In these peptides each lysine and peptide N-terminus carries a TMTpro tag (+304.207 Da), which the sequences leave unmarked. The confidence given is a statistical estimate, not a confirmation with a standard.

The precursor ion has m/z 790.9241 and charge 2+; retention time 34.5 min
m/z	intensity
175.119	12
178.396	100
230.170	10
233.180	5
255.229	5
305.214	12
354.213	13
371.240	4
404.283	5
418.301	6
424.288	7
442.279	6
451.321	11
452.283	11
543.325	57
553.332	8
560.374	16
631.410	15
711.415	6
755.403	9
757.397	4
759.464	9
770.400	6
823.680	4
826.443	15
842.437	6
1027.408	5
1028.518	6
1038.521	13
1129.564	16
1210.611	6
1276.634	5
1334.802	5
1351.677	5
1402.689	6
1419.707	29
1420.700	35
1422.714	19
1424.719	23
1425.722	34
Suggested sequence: FTWSPDTAPVR [99%]
Monoisotopic mass: 1579.8319 Da
Explained intensity: 36%
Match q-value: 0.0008
Protein: Cofilin (COF1, Q03048)
Location: 86-96
Peptide ends: one end was not made by the enzyme
Residues the ladder does not order: P5-D6, P9-V10
Explained peaks:
175.119  y1
305.214  intact tag
354.213  y3-NH3
371.240  y3
424.288  a1
442.279  y4
452.283  b1
543.325  y5
553.332  b2
711.415  a3
755.403  y7
826.443  b4
842.437  y8
1028.518  y9
1038.521  b6
1129.564  y10
1210.611  b8

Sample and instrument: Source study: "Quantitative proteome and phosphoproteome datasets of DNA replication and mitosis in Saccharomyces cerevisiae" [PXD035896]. Origin (species): Saccharomyces cerevisiae. The study profiles proteome and phosphoproteome changes during S-phase progression and mitotic arrest in budding yeast. Triplicate cultures were synchronized in G1 with alpha factor and released into fresh medium (harvested at 30 and 40 min, early and late S-phase) or into nocodazole (harvested at 90 min, mitotic arrest). Samples were multiplexed with TMT isobaric tags. Cells harvested by centrifugation, rinsed with 20% TCA, digested, TMT-labelled and multiplexed; proteome and phosphopeptide-enriched fractions analysed on Orbitrap Fusion Lumos and Orbitrap Eclipse. Conditions of this sample: strain: W303; material: cells; genotype: wild type; medium: YEPD (yeast extract, peptone, glucose); method: TMT isobaric labelling. Protein digestion was performed with trypsin. Fragmentation: HCD.